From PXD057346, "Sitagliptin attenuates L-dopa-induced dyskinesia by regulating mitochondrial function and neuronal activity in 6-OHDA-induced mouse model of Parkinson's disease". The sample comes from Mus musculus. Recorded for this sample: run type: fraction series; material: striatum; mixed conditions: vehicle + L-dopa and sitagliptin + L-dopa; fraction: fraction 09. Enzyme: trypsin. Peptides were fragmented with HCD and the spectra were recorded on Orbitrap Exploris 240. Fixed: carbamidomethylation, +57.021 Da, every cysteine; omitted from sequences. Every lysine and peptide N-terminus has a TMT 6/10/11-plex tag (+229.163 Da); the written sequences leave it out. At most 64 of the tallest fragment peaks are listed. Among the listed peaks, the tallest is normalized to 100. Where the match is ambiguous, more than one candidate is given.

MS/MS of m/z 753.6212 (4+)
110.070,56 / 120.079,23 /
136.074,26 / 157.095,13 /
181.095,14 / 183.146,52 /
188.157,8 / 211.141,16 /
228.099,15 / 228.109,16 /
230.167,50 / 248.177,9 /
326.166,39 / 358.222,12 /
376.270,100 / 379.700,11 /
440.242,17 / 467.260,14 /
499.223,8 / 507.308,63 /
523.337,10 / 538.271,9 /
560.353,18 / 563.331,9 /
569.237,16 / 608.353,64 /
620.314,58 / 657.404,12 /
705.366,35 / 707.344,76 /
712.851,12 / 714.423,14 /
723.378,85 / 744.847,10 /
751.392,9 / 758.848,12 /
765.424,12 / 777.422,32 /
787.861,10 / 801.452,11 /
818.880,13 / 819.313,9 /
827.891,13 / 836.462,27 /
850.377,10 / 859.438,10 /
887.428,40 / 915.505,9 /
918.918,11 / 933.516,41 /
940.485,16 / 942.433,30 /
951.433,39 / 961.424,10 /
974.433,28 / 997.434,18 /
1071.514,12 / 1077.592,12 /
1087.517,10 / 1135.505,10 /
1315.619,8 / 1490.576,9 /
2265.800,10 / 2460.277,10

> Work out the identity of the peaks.
376.270 [y1], 507.308 [y2], 608.353 [y3], 723.378 [y4], 836.462 [y5], 933.516 [y6], 467.260 [y6^2+], 358.222 [b1], 620.314 [b3], 707.344 [b4], 951.433 [b6], 1135.505 [b8], 758.848 [b11^2+], 705.366 [y4-H2O], 915.505 [y6-H2O], 887.428 [b6-CH4SO], 1071.514 [b8-CH4SO], 850.377 [b14-H2O^2+], 974.433 [b16-H2O^2+], 183.146 [internal-LP-CO], 211.141 [internal-LP], 326.166 [internal-PLD], 110.070 [imm(H)], 120.079 [imm(F)], 230.167 [intact tag]

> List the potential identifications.
QFDSPM(ox)PSPFHGGSFTLPLDTMK, confident, 99%

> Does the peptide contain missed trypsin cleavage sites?
No missed cleavages.

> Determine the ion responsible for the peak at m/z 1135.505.
The ion at m/z 1135.505 is b8, corresponding to the first 8 residues (QFDSPMPS), charge 1+.

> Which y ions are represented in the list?
y1, y2, y3, y4, y5 and y6.

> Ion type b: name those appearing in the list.
b1, b3, b4, b6, b8 and b11.